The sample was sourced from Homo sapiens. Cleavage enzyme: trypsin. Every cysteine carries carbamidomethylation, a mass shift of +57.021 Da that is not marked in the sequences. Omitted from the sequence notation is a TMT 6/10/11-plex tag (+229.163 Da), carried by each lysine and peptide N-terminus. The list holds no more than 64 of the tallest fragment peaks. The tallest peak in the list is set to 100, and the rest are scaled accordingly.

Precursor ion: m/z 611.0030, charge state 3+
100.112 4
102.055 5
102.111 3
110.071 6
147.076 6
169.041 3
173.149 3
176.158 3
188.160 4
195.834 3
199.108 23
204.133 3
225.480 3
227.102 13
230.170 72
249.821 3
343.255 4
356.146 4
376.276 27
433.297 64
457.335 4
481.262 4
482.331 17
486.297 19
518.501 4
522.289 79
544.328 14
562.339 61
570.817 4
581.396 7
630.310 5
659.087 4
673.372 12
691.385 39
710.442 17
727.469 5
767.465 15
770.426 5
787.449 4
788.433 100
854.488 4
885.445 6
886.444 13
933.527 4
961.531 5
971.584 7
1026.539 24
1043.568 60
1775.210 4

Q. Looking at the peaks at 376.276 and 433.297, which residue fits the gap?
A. For a gap of 57.021, the match is glycine (G), with residue mass 57.021.

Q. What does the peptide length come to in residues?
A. It contains 13 residues.

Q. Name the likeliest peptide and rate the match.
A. LRVEGSGDPEEGK (confidence 0.99)

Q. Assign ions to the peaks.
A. 788.43: y(5) | 522.29: b(8)^2 | 230.17: intact tag | 433.30: y(2) | 562.34: y(3) | 1043.57: b(8) | 691.39: y(4) | 376.28: y(1) | 1026.54: b(8)-17 | 199.11: int(PE-28) | 482.33: b(2)-17 | 710.44: b(4)-17 | 767.47: b(5)-17 | 544.33: y(3)-18 | 886.44: y(6)-17 | 227.10: int(PE) | 673.37: y(4)-18 | 581.40: b(3)-17 | 885.45: y(6)-18 | 102.06: E immonium | 727.47: b(4) | 770.43: y(5)-18 | 570.82: b(9)^2 | 343.26: b(1) | 356.15: int(PEE) | 854.49: b(6)-17

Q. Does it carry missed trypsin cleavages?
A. 1, on the C-terminal side of R2.

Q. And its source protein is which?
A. Non-receptor tyrosine-protein kinase TYK2 (TYK2, P29597), residues 608 to 620.